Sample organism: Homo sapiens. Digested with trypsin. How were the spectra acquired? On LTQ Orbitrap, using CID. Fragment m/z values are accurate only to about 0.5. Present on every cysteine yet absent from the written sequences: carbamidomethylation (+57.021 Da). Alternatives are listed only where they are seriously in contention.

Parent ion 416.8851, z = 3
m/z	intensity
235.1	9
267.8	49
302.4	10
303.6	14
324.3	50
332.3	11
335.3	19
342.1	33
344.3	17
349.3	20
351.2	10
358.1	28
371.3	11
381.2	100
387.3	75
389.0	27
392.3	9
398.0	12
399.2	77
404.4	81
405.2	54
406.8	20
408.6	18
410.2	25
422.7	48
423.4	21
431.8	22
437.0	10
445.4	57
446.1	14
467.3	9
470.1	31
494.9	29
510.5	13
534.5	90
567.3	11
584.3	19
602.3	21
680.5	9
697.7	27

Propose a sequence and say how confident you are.
EMVQNLM[+15.9949]VLR
How sure: 99%

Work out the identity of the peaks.
y(4)^2+ 267.8; y(5)^2+ 324.3; a(3) 332.3; y(6)^2+ 381.2; y(3) 387.3; b(7)-H2O^2+ 422.7; b(7)^2+ 431.8; y(7)^2+ 445.4; y(8)^2+ 494.9; y(4) 534.5; b(5) 602.3